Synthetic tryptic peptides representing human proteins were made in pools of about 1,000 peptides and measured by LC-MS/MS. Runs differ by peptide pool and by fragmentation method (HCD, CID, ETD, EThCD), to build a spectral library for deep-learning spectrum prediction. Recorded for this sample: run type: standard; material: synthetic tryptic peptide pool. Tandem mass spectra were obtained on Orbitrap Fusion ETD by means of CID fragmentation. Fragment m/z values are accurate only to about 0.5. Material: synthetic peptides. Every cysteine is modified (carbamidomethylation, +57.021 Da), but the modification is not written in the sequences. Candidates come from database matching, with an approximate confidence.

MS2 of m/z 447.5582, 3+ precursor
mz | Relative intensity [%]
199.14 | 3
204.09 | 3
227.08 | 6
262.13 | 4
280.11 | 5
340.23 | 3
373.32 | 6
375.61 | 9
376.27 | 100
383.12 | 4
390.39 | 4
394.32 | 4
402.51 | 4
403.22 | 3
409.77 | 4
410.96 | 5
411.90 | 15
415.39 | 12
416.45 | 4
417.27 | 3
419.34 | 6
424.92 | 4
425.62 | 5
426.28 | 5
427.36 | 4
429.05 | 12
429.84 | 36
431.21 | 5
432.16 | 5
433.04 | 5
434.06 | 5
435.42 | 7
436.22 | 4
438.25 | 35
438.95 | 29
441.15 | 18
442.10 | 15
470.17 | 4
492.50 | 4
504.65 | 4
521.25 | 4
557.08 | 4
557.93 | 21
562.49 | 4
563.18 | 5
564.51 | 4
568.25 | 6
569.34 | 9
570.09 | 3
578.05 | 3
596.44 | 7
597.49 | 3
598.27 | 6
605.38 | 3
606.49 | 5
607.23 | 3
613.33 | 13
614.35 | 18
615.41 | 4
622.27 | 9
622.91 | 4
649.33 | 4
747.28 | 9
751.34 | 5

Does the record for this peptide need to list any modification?
No.

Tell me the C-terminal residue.
Lysine, written K.

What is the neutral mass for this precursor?
Take the m/z, subtract 1.00728, multiply what remains by 3, and you get 1339.653 Da.

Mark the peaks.
y2 204.09, y4 470.17, y5 598.27, y9++ 557.93, y10++ 622.27, y10+++ 415.39, b2 227.08, b3 340.23, b5 596.44, b9++ 569.34, y10-H2O++ 613.33, b5 isotope 597.49

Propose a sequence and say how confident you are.
PELQQFQHEGK
Match confidence: very strong

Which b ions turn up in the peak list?
b2, b3, b5 and b9.

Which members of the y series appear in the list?
y2, y4, y5, y9 and y10.

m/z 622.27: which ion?
The annotation at m/z 622.27 is y10++, which stands for the last 10 residues (ELQQFQHEGK), charge 2+.